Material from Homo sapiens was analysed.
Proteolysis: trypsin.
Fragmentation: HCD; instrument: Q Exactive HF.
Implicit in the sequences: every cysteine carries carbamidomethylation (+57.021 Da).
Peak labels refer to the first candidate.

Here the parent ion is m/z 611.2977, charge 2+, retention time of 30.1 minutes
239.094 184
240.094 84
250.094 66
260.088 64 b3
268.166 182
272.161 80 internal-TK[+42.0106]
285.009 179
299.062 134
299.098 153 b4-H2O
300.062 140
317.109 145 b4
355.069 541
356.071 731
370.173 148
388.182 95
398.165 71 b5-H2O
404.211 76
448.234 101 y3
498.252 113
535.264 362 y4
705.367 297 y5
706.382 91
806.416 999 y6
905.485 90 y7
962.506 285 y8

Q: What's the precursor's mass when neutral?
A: Take the m/z, subtract 1.00728, multiply what remains by 2, and you get 1220.581 Da.

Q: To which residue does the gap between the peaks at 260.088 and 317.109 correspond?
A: Observed 57.021, residue mass 57.021, matched to glycine (G).

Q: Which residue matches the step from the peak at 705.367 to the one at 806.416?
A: Gap 101.049: threonine (T), residue mass 101.048.

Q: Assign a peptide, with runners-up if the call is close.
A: DGSGVTK[+42.0106]SSWR
How sure: 99%
Other contenders: n/a

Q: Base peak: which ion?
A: Peak m/z 806.416 -> y6: the last 6 residues (TKSSWR), charge 1+.